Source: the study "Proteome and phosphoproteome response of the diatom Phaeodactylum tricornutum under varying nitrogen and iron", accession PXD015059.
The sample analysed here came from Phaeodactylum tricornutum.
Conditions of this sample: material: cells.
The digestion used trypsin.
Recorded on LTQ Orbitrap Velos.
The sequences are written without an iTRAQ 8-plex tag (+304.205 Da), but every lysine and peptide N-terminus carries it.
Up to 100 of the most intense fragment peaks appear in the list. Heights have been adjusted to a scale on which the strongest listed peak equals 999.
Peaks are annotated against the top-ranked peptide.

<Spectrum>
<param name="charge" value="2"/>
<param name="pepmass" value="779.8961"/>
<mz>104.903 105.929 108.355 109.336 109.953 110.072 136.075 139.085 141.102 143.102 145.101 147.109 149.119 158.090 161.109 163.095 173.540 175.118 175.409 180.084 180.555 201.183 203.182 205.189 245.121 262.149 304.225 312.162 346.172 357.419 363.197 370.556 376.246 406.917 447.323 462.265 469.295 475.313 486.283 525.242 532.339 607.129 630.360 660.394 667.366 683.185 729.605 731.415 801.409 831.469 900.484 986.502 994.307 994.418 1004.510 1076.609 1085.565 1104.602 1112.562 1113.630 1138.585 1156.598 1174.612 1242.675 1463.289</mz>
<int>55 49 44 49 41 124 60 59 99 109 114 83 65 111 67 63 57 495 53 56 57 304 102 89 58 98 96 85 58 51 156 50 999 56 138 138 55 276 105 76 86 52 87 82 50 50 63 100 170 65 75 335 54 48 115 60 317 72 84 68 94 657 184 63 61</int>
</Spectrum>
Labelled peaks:
175.118	y1 +R
262.149	y2 +S
363.197	y3 +T
462.265	y4 +V
376.246	b1 +A
475.313	b2 +V
532.339	b3 +G
660.394	b4 +Q
831.469	b6 +GN
158.090	y1-NH3
245.121	y2-NH3
346.172	y3-NH3
630.360	y6-H3PO4
801.409	y8-H3PO4
986.502	y10-H3PO4
1085.565	y11-H3PO4
900.484	b7-H3PO4
447.323	a2
Best hit: AVGQGNS(ph)VVTSR (near certain, 99%)
Modifications: phosphorylation on S7
Formula: C54[13C]7H108N20[15N]O24P
Calculated monoisotopic mass: 1557.7819 Da
Precursor mass error: -2.7 ppm
Bonds covered: 9 of 11
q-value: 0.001
Protein: Transmembrane protein (PHATRDRAFT_46436, B7G176)
Precursor neutral mass: 1557.778 Da